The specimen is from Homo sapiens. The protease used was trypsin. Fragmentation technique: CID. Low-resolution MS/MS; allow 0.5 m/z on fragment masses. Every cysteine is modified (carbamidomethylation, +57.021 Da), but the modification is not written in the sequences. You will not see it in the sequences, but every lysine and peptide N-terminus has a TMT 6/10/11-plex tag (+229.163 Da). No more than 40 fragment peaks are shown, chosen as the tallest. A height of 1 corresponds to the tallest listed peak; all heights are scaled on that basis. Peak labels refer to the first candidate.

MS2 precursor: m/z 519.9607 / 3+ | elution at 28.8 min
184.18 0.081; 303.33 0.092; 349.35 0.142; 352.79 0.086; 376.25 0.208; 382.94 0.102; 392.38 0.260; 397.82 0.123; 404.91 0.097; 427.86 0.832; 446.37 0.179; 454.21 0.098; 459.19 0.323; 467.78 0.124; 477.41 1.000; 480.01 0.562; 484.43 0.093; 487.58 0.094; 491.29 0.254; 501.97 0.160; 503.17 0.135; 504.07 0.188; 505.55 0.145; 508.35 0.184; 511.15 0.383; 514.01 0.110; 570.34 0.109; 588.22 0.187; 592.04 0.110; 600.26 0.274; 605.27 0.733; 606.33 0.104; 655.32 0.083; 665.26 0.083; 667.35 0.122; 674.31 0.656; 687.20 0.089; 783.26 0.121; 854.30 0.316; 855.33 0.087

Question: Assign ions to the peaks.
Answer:
| m/z | ion |
|---|---|
| 303.33 | y(3)++ |
| 352.79 | y(4)++ |
| 376.25 | y(1) |
| 392.38 | b(4)++ |
| 427.86 | b(5)++ |
| 477.41 | b(6)++ |
| 491.29 | y(2) |
| 501.97 | y(7)++ |
| 514.01 | prec-H2O+++ |
| 588.22 | y(3)-NH3 |
| 592.04 | b(8)++ |
| 605.27 | y(3) |
| 606.33 | y(3) isotope |
| 655.32 | b(3) |
| 783.26 | b(4) |
| 854.30 | b(5) |
| 855.33 | b(5) isotope |

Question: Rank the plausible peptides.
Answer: YYVQAVNDK [0.99]